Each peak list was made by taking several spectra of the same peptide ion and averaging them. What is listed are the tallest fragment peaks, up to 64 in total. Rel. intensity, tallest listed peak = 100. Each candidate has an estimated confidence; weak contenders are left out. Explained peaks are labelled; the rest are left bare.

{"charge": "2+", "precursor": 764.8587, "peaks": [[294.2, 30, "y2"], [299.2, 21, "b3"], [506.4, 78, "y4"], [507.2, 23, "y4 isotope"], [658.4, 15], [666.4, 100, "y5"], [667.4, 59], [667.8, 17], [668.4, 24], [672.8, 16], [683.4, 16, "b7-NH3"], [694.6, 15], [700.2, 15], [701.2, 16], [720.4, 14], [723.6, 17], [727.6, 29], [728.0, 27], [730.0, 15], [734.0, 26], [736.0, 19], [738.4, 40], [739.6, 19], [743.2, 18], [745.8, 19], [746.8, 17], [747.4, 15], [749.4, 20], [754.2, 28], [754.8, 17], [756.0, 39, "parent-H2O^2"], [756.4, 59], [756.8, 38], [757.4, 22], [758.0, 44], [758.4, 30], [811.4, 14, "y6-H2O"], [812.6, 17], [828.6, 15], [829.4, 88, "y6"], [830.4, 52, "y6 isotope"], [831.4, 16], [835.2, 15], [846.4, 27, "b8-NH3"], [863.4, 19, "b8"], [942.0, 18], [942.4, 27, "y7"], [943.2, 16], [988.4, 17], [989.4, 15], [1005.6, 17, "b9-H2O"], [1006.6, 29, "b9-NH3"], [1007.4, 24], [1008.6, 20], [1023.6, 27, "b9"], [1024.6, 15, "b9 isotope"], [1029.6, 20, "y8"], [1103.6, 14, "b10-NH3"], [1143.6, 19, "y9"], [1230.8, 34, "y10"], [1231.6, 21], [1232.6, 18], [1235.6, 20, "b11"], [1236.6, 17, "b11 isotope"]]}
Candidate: NALSNSLYC(cam)PDFK
Confidence in the match: 0.99
Mods: carbamidomethylation on C9
Chemical formula: C67H101N17O22S
Theoretical neutral mass: 1527.7028 Da
Matched intensity: 45%

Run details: Sample organism: Danio rerio. Method used for fragmentation: CID. Fragment tolerance: 0.5 m/z.